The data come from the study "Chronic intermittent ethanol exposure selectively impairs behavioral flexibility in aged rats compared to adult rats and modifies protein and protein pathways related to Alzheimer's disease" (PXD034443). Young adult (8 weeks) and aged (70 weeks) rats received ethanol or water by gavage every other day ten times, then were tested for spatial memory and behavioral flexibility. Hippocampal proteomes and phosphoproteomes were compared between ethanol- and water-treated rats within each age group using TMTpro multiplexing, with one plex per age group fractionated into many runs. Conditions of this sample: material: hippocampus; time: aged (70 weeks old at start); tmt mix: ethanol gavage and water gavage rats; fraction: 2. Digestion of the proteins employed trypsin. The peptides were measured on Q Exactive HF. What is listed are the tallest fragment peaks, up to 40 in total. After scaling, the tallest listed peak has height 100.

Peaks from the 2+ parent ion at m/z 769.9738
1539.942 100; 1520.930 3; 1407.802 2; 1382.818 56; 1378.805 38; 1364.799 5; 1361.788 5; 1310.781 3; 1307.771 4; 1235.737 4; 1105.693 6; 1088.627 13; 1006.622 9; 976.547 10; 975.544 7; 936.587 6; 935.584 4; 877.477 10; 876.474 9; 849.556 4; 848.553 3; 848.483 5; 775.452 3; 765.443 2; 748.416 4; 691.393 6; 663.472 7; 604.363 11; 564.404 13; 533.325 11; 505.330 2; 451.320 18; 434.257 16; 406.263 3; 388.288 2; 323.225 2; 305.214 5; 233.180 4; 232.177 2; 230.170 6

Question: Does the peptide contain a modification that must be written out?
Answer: Yes, a TMTpro tag on the N-terminus and a TMTpro tag on K9.

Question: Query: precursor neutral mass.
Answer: 1537.933 Da, calculated as (m/z − 1.00728) × 2.

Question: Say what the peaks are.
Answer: y1 = 451.320; y2 = 564.404; y3 = 663.472; y5 = 848.553; y6 = 935.584; y7 = 1006.622; y8 = 1105.693; b1 = 434.257; b2 = 533.325; b3 = 604.363; b4 = 691.393; b5 = 748.416; b6 = 876.474; b7 = 975.544; b8 = 1088.627; a1 = 406.263; a2 = 505.330; a6 = 848.483; whole tag = 305.214

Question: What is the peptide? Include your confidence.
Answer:
1) (tmtpro)-EVASGQVLK(tmtpro) 0.99

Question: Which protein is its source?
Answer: RCG46046 (Astn1, A6ID38), residues 746 to 754.

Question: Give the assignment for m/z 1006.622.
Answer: The peak at m/z 1006.622 comes from y7, that is, the last 7 residues (ASGQVLK), charge 1+.

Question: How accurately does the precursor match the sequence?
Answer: The expected m/z is 769.9735, making the error +0.4 ppm.

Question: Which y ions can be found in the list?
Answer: y1, y2, y3, y5, y6, y7 and y8.